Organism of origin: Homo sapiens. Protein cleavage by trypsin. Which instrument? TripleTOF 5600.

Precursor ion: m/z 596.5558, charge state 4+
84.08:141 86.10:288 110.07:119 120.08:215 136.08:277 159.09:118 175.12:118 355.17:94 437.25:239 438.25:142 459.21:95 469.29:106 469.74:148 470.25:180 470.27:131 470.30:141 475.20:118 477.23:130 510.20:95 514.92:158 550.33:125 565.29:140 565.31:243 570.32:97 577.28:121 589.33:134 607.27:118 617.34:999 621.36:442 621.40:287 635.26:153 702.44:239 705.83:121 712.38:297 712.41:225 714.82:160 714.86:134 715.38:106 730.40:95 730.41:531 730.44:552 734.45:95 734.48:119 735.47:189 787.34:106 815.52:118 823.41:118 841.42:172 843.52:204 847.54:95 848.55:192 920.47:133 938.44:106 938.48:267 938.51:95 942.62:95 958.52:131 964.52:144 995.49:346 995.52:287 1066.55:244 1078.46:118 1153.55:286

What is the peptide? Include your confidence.
RDVVFLIDGSQSAGPEFQYVR (0.99)

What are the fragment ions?
y1 = 175.12 | y3 = 437.25 | y4 = 565.31 | y5 = 712.38 | y6 = 841.42 | y7 = 938.48 | y7++ = 469.74 | y8 = 995.49 | y9 = 1066.55 | y10 = 1153.55 | y10++ = 577.28 | b4 = 470.27 | b5 = 617.34 | b6 = 730.41 | b7 = 843.52 | y6-H2O = 823.41 | y7-H2O = 920.47 | b6-H2O = 712.41 | b14-NH3++ = 714.86 | a7 = 815.52 | immonium L/I = 86.10 | immonium F = 120.08 | immonium Y = 136.08

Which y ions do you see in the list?
y1, y3, y4, y5, y6, y7, y8, y9 and y10.

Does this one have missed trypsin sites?
Yes, 1: after R1.

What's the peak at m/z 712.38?
The ion y5 accounts for m/z 712.38: the last 5 residues (FQYVR), charge 1+.

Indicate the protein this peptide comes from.
Collagen alpha-3(VI) chain (COL6A3, P12111), residues 1232 to 1252.